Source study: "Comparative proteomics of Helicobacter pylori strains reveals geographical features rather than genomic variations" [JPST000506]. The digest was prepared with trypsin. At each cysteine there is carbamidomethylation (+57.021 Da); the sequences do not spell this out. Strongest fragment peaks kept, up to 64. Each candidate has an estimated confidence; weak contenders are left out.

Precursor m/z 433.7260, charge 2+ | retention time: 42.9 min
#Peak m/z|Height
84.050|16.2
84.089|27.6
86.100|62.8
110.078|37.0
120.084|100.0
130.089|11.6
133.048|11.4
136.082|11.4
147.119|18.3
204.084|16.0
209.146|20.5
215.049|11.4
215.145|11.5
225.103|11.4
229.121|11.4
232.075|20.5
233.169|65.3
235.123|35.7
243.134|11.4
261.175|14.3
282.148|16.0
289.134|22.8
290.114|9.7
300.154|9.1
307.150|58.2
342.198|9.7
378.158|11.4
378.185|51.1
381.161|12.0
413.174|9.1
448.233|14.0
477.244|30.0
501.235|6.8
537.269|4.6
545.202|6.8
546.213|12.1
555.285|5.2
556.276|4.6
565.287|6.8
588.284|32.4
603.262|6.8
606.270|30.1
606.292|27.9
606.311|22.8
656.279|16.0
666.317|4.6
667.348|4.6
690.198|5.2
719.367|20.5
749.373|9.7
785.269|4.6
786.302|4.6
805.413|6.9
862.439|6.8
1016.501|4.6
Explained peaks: 233.169 [a2]; 289.134 [y2-H2O]; 290.114 [y2-NH3]; 300.154 [EVA internal]; 378.185 [y3]; 477.244 [y4]; 588.284 [y5-H2O]; 606.292 [y5]; 719.367 [y6]
Best match: FIEVACK [95%]
Mods: only the fixed ones | Bond coverage: 4 of 6 | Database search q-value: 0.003